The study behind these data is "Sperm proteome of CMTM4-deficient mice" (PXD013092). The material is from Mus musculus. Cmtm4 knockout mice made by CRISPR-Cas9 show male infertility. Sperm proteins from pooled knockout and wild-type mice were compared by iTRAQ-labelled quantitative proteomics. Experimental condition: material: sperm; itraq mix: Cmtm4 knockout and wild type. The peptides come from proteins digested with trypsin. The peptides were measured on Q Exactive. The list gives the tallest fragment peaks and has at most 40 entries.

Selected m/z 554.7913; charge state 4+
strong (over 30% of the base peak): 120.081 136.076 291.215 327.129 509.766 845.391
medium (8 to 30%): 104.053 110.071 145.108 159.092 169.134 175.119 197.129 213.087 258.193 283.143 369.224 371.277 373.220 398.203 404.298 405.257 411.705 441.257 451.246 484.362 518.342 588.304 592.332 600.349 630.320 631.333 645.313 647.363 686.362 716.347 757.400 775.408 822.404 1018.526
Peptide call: [+144.1021]-DIPFSAIYFPVYAHC[+57.0215]K[+144.1021] [0.90]
Theoretical neutral mass: 2215.1380 Da
Explained intensity: 59%
Backbone bonds with an ion: 7 of 15
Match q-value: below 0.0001
Source protein: Electrogenic aspartate/glutamate antiporter SLC25A12, mitochondrial (Slc25a12, Q8BH59)
Location: 491-506
Protein's organism: Mus musculus
Neutral mass: 2215.136 Da
Annotated peaks:
| m/z | ion |
|---|---|
| 291.22 | y1 |
| 451.25 | y2 |
| 588.30 | y3 |
| 822.40 | y5 |
| 411.71 | y5^2 |
| 1018.53 | y7 |
| 509.77 | y7^2 |
| 373.22 | b2 |
| 775.41 | b6 |
| 686.36 | b5-H2O |
| 757.40 | b6-H2O |
| 169.13 | int. PV-CO |
| 197.13 | int. PV |
| 110.07 | immonium H |
| 120.08 | immonium F |
| 136.08 | immonium Y |
| 145.11 | tag ion |